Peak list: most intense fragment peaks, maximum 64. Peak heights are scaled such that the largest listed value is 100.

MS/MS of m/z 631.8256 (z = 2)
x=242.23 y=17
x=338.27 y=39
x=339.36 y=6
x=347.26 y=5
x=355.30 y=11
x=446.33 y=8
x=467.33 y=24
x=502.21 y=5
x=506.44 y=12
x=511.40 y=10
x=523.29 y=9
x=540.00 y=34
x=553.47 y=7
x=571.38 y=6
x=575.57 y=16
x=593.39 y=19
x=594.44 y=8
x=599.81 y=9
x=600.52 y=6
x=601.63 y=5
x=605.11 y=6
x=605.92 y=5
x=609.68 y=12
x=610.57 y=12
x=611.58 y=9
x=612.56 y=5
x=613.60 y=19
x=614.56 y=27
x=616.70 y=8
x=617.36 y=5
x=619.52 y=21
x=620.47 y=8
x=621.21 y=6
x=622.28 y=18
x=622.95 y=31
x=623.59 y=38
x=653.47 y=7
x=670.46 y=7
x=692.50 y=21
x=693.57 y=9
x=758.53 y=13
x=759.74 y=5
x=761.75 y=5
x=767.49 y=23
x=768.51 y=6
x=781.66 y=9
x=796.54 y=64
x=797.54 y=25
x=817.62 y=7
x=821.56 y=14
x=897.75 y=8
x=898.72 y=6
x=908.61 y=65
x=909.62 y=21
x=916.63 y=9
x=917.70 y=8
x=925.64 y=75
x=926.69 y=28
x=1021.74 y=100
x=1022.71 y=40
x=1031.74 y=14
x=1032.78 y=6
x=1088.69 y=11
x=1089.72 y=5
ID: LQLSEVM(+15.99)VDGR (confidence 99%)
Formula: C52H91N15O19S; Theoretical neutral mass: 1261.6336 Da; Error: +2.4 ppm; Share of listed intensity explained: 47%; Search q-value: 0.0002; Taxon: Selaginella moellendorffii; Residues the ladder does not order: none
Fragment assignments: 242.23 is b2 | 338.27 is b3-NH3 | 347.26 is y3 | 355.30 is b3 | 446.33 is y4 | 511.40 is y9²⁺ | 553.47 is b5-H2O | 571.38 is b5 | 575.57 is y10²⁺ | 593.39 is y5 | 594.44 is y5 M+1 | 622.95 is parent-H2O²⁺ | 653.47 is b6-NH3 | 670.46 is b6 | 692.50 is y6 | 693.57 is y6 M+1 | 817.62 is b7 | 821.56 is y7 | 908.61 is y8 | 909.62 is y8 M+1 | 916.63 is b8 | 1021.74 is y9 | 1022.71 is y9 M+1 | 1031.74 is b9 | 1032.78 is b9 M+1 | 1088.69 is b10 | 1089.72 is b10 M+1

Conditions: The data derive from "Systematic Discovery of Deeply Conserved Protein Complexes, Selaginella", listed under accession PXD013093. Derived from Selaginella moellendorffii. The sample: run type: fraction series; material: green tissue; extract: native protein extract, size exclusion chromatography; fraction: SEC fraction 04. The protease here was trypsin. What were the spectra measured on? Orbitrap Fusion Lumos. Fragment masses are of low resolution, good to about 0.5 m/z.